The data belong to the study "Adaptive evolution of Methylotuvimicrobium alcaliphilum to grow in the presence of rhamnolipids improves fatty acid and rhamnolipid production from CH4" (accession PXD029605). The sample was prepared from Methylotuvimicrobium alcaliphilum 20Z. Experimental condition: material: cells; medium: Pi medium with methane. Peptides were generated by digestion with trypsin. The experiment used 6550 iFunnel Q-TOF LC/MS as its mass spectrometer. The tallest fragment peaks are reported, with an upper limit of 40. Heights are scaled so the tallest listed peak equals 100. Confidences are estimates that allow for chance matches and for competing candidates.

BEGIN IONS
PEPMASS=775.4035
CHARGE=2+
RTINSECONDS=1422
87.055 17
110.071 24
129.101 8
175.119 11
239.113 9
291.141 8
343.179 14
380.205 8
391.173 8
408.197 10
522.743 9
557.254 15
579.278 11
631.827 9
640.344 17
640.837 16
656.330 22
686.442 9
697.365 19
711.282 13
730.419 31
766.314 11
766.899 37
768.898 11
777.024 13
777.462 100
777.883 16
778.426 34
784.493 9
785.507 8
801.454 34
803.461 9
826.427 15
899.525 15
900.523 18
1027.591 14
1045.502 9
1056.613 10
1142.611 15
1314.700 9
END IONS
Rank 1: GVNHDQDVGINILR [very high, 99%]
Elemental formula: C65H108N22O22 | Calculated mass: 1548.8009 Da | Precursor mass error: -5.4 ppm | Share of listed intensity explained: 34% | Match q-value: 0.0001 | Taxon: Methylotuvimicrobium alcaliphilum | Observed mass: 1548.792 Da | Order taken from the database: G1-V2, V8-L13
Peak assignments: 87.055: immonium N | 110.071: immonium H | 129.101: a2 | 175.119: y1 | 380.205: a4 | 391.173: b4-NH3 | 408.197: b4 | 631.827: y11-NH3^2 | 640.344: y11^2 | 697.365: y12^2 | 766.314: b7 | 766.899: parent-NH3^2 | 784.493: y7 | 899.525: y8 | 1027.591: y9 | 1142.611: y10